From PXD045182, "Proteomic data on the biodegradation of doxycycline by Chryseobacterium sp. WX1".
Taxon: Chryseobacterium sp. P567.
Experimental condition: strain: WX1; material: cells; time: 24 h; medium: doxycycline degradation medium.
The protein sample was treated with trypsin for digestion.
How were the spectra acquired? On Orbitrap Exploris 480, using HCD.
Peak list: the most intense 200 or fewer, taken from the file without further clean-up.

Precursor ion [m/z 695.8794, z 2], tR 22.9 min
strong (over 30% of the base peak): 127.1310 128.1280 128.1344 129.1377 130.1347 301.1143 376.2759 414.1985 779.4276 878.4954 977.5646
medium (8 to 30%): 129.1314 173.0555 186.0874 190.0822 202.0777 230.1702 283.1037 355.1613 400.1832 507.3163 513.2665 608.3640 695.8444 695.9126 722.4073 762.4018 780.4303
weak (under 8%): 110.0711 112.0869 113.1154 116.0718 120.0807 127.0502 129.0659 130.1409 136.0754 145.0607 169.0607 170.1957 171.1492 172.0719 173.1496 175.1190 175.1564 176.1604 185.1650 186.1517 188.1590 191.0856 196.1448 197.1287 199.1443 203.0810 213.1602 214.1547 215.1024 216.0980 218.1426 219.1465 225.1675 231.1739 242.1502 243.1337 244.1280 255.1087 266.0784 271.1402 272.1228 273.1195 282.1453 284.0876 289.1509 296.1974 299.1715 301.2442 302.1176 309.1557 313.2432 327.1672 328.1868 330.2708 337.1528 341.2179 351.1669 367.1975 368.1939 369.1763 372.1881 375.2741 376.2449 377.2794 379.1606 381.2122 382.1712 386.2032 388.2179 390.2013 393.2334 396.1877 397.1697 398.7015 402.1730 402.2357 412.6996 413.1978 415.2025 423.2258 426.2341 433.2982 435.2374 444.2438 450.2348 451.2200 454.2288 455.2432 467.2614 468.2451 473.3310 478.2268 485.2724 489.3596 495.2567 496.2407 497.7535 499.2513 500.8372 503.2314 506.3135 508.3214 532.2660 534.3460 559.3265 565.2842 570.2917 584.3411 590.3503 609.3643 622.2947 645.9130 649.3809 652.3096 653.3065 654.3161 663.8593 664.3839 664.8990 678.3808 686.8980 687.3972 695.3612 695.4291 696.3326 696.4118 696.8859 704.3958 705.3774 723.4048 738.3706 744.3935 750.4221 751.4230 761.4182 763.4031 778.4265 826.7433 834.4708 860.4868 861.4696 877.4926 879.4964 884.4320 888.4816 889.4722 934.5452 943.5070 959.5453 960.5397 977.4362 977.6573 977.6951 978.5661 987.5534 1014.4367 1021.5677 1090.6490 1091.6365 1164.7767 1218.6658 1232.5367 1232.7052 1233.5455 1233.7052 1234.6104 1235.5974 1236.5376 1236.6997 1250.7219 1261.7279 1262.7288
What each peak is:
376.2759	y1 +K[+229.1629]
507.3163	y2 +M
608.3640	y3 +T
722.4073	y4 +N
779.4276	y5 +G
878.4954	y6 +V
977.5646	y7 +V
1090.6490	y8 +I
173.0555	b2 +DG
301.1143	b3 +Q
414.1985	b4 +I
513.2665	b5 +V
590.3503	y3-H2O
704.3958	y4-H2O
705.3774	y4-NH3
761.4182	y5-H2O
762.4018	y5-NH3
381.2122	y5-H2O^2
860.4868	y6-H2O
861.4696	y6-NH3
960.5397	y7-NH3
283.1037	b3-H2O
284.0876	b3-NH3
396.1877	b4-H2O
397.1697	b4-NH3
495.2567	b5-H2O
496.2407	b5-NH3
145.0607	a2
273.1195	a3
386.2032	a4
485.2724	a5
171.1492	internal VV-CO
172.0719	internal GN
185.1650	internal IV-CO
186.0874	internal GQ
199.1443	internal VV
213.1602	internal IV
214.1547	internal QI-CO
216.0980	internal NT
242.1502	internal QI
271.1402	internal VGN
299.1715	internal GQI
341.2179	internal QIV
372.1881	internal VGNT
230.1702	cleaved tag
127.1310	reporter
128.1280	reporter
128.1344	reporter
129.1314	reporter
129.1377	reporter
130.1347	reporter
130.1409	reporter
231.1739	cleaved tag 13C
302.1176	b3 13C
377.2794	y1 13C
415.2025	b4 13C
508.3214	y2 13C
609.3643	y3 13C
723.4048	y4 13C
763.4031	y5-NH3 13C
780.4303	y5 13C
879.4964	y6 13C
978.5661	y7 13C
Sequences that fit:
1. DGQIVVGNTMK[+229.1629] (confidence 99%)
Molecular formula: C56[13C]4H104N15[15N]O19S
Matched intensity: 77%
Bonds covered: 9 of 10
Precursor neutral mass: 1389.744 Da